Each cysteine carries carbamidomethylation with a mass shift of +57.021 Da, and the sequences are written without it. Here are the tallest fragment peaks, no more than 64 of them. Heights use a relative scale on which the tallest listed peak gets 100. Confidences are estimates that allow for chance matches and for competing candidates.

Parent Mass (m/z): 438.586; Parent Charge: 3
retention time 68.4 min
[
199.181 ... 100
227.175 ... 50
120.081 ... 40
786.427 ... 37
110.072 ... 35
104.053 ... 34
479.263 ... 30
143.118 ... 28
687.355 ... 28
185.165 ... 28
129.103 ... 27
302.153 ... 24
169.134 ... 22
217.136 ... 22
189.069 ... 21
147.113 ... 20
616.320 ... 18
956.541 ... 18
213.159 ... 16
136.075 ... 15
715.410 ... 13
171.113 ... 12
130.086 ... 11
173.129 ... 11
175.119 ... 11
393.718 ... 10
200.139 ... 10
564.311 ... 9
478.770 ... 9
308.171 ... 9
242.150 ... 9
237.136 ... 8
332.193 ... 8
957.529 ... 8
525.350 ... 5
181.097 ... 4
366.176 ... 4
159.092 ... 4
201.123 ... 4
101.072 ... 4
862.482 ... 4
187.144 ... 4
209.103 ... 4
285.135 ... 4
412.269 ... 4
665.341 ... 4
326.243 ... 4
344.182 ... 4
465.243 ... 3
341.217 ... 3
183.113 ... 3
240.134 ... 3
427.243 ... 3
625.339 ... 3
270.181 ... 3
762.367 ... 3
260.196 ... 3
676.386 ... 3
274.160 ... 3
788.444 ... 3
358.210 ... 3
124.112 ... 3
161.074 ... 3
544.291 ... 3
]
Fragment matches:
101.072 imm. Q
104.053 imm. M
110.072 imm. H
120.081 imm. F
129.103 y1-18
130.086 y1-17
143.118 internal GI-28
147.113 y1
161.074 internal MG-28
171.113 internal GI
185.165 internal IV-28
189.069 internal MG
199.181 a2
209.103 internal AH
213.159 internal IV
227.175 b2
240.134 y4^2
270.181 internal GIV
285.135 internal HF
302.153 internal LMG
308.171 internal VAH
332.193 y3
341.217 internal GIVA
344.182 y6^2
393.718 y7^2
478.770 y9^2
479.263 y4
544.291 y10^2
616.320 y5
687.355 y6
786.427 y7
956.541 y9
Candidates:
- LLMGIVAHFGQK (prob. 99%)
PTMs: none
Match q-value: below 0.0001
Protein: Cyclic nucleotide-binding domain protein (MXAN_3782, Q1D5V9)
Protein positions: 127-138
Precursor neutral mass: 1312.736 Da

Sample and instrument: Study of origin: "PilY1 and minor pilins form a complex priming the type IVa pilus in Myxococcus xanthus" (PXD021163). The origin of the sample is Myxococcus xanthus DK 1622. Sample conditions: strain: DK1622 derivative. The digest was prepared with trypsin. The mass spectrometer was Q Exactive.